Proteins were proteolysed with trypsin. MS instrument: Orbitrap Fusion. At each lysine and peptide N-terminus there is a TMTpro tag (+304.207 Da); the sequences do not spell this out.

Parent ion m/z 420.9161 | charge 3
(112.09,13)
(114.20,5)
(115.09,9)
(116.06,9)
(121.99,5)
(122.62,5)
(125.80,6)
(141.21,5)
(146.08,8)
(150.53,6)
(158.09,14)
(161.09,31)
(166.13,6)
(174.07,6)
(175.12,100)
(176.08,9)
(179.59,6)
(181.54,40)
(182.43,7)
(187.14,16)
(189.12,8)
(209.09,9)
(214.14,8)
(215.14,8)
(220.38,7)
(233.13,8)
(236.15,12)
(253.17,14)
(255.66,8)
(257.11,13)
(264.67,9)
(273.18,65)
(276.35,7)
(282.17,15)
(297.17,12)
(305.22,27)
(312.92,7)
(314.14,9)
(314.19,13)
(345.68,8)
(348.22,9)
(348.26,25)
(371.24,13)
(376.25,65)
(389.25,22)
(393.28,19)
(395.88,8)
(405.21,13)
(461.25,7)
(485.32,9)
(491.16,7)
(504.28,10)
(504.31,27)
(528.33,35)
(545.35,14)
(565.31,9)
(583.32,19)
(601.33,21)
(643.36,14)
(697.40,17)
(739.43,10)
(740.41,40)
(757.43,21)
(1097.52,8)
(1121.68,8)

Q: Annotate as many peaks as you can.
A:
175.12	y1
545.35	y4
273.18	y4++
757.43	y6
376.25	b1
504.31	b2
158.09	y1-NH3
314.19	y2-NH3
214.14	y3-NH3++
528.33	y4-NH3
264.67	y4-NH3++
643.36	y5-NH3
739.43	y6-H2O
740.41	y6-NH3
348.26	a1
187.14	internal-TL-CO
215.14	internal-TL
314.14	internal-PDT
371.24	internal-TLR
583.32	internal-PDTLR
112.09	R-NH3 immonium
305.22	cleaved tag

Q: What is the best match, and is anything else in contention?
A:
#1 AQPDTLRR (90%)

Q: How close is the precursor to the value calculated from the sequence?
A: Using the theoretical m/z of 420.9163, one obtains an error of -0.5 ppm.

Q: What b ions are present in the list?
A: b1 and b2.

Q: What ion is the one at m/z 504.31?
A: m/z 504.31 corresponds to b2, i.e. the first 2 residues (AQ), charge 1+.

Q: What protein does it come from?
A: Rho-related GTP-binding protein RhoG (Rhog, P84096), residues 121 to 128.